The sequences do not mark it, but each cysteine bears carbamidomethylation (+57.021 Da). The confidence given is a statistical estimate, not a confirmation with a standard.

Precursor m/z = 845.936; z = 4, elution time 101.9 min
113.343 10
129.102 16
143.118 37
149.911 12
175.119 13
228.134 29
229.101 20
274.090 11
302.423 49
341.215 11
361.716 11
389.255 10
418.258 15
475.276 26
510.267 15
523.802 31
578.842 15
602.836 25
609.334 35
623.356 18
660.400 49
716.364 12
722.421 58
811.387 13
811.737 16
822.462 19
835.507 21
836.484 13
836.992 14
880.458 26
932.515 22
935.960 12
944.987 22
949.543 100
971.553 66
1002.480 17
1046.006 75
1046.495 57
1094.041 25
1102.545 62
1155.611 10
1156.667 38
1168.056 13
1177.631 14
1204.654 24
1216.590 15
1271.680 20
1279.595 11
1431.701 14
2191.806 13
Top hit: VPNQGIIINPMLSDETNICN[Deamidated]GKPVDGLTTLR
Assignment confidence: 75%
Other contenders: PVNQGIIINPMLSDETNICN[Deamidated]GKPVDGLTTLR, probability 25%
Two adjacent residues could be the other way round.
Ion assignments (first sequence): 175.119 (y1), 228.134 (int(IN)), 229.101 (int(PM)), 341.215 (int(IIN)), 389.255 (y3), 510.267 (int(PNQGI)), 578.842 (y11++), 609.334 (b6), 660.400 (y6), 716.364 (y13++), 722.421 (b7), 811.387 (y22+++), 835.507 (b8), 880.458 (y16++), 932.515 (b9-NH3), 935.960 (y17-H2O++), 944.987 (y17++), 949.543 (b9), 971.553 (y9), 1002.480 (y18++), 1046.006 (y19++), 1094.041 (y20-NH3++), 1102.545 (y20++), 1156.667 (y11), 1168.056 (y21++), 1177.631 (b11), 1216.590 (y22++), 1271.680 (y12), 1431.701 (y13)

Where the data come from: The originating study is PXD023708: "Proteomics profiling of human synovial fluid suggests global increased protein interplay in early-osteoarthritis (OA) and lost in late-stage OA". The sample originates from Homo sapiens. Experimental condition: material: synovial fluid; clinical group: knee osteoarthritis. Proteolysis was carried out with trypsin. Fragmentation was carried out by HCD, with Q Exactive HF-X as the instrument.